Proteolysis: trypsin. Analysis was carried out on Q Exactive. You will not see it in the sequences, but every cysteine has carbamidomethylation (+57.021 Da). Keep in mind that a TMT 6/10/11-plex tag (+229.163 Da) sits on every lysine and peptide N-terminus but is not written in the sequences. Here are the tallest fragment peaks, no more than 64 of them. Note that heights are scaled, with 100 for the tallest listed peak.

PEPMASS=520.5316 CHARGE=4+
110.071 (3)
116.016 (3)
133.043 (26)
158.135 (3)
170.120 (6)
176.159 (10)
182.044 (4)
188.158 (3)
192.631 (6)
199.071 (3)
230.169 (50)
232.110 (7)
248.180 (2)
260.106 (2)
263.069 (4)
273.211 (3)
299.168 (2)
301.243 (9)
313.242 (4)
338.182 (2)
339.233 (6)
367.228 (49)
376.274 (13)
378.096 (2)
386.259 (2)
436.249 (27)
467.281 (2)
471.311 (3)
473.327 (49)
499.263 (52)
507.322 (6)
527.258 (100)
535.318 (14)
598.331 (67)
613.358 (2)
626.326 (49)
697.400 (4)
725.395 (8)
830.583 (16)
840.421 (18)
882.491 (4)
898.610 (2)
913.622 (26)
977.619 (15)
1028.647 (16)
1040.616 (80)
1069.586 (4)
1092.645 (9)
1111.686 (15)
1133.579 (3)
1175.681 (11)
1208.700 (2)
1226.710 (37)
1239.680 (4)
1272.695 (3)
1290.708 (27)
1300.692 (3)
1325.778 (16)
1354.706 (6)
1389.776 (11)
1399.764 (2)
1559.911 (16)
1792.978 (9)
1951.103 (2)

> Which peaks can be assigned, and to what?
ion	m/z
b2	527.258
a3	598.331
a2	499.263
cleaved tag	230.169
y2	473.327
b3	626.326
b1	367.228
y7-CH4SO	1290.708
Imm-C(cam)	133.043
y4-CH4SO	913.622
b5	840.421
y3	830.583
y5-CH4SO	1028.647
y4	977.619
y1	376.274
y8-CH4SO	1389.776
y6-CH4SO	1175.681
y5	1092.645
b4	725.395
int(CV-CO)	232.110
y7	1354.706
a1	339.233
a4	697.400
y6	1239.680
int(DM[Oxidation])	263.069
Imm-H	110.071
int(DM[Oxidation]D)	378.096
int(CV)	260.106

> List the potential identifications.
HCVVDM[Oxidation]DM[Oxidation]KPK
Match confidence: 99%
Competing matches: none

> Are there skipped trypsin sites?
None present.

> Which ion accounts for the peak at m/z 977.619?
The annotation at m/z 977.619 is y4, which stands for the last 4 residues (MKPK), charge 1+.

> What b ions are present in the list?
b1, b2, b3, b4 and b5.

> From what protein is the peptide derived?
Kazal-like domain-containing protein (NEMVEDRAFT_v1g107573, A7S7E5), residues 177 to 187.